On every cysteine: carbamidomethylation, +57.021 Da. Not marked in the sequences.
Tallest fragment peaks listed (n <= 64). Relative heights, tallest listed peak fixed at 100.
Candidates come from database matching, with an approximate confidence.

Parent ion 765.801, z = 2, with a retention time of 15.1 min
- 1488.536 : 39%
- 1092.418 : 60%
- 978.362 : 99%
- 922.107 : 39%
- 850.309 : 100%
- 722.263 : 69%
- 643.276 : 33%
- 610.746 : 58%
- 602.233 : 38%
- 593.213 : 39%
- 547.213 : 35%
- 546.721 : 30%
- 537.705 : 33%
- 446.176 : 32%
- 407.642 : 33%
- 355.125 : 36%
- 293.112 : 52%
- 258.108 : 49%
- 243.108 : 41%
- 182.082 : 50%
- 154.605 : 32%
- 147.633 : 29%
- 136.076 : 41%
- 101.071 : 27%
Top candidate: RCEM[Oxidation]EQQNQEY
Assignment confidence: secure, 99%
Monoisotopic mass: 1529.5875 Da; Backbone bonds with an ion: 8 of 10; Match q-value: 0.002; Order not fixed by the main ion series: R1-E3
Labelled peaks:
- 1488.536 : 39% ?
- 1092.418 : 60% b8
- 978.362 : 99% b7
- 922.107 : 39% ?
- 850.309 : 100% b6
- 722.263 : 69% b5
- 643.276 : 33% ?
- 610.746 : 58% b9++
- 602.233 : 38% b9-NH3++
- 593.213 : 39% b4
- 547.213 : 35% ?
- 546.721 : 30% b8++
- 537.705 : 33% b8-H2O++
- 446.176 : 32% b3
- 407.642 : 33% ?
- 355.125 : 36% ?
- 293.112 : 52% y2-H2O
- 258.108 : 49% internal-EQ
- 243.108 : 41% internal-QN
- 182.082 : 50% y1
- 154.605 : 32% ?
- 147.633 : 29% ?
- 136.076 : 41% Imm-Y
- 101.071 : 27% Imm-Q

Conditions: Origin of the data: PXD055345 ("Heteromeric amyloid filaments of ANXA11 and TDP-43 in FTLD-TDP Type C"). Species of origin: Homo sapiens. Conditions of this sample: material: prefrontal cortex, sarkosyl-insoluble filament extract; clinical group: FTLD-TDP type C; extract: sarkosyl-insoluble, chymotrypsin digest; fraction: 5. Proteolytic enzyme: chymotrypsin. Spectra were recorded on Q Exactive Plus using HCD fragmentation.